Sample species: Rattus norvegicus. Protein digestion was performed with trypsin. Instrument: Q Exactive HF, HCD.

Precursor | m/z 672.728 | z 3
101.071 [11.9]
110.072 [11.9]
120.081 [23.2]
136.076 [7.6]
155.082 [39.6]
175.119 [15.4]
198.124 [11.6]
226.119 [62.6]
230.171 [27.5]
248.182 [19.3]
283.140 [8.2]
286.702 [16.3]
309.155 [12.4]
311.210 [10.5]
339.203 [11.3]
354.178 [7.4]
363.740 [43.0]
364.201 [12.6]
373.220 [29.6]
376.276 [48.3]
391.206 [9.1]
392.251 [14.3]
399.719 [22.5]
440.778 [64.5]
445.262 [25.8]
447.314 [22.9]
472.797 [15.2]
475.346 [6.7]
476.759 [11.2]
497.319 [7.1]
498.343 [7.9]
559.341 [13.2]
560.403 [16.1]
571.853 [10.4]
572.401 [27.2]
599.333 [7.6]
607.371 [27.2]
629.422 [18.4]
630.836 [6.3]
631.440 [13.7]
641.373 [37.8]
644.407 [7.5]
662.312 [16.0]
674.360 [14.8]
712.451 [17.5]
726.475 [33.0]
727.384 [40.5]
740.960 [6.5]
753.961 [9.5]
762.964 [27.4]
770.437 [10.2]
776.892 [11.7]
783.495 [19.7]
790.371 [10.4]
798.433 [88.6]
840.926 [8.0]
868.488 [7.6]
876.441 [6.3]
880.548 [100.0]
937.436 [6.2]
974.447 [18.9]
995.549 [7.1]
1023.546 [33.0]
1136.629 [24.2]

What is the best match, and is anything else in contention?
(tmt)-GGTPGQAPGALPGPGPVK(tmt)
Certainty: almost certain, 99%

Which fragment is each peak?
101.071 → Imm-Q
155.082 → internal PG
226.119 → internal APG
230.171 → cleaved tag
283.140 → internal PGQ
286.702 → y3²⁺
309.155 → internal PGPG
339.203 → internal PGAL
354.178 → internal PGQA
363.740 → y5²⁺
376.276 → y1
392.251 → y6²⁺
440.778 → y7²⁺
445.262 → b3
475.346 → y2
497.319 → y8²⁺
572.401 → y3
599.333 → b5
629.422 → y4
726.475 → y5
770.437 → a7
783.495 → y6
798.433 → b7
880.548 → y7
995.549 → a10
1023.546 → b10
1136.629 → b11
Likely co-fragmented peptide: (tmt)-SLFPGHPHSAYEQAFQGDESVR [z=4] - y1 175.119, y6 662.312, y7 790.371, b6 868.488, y8 937.436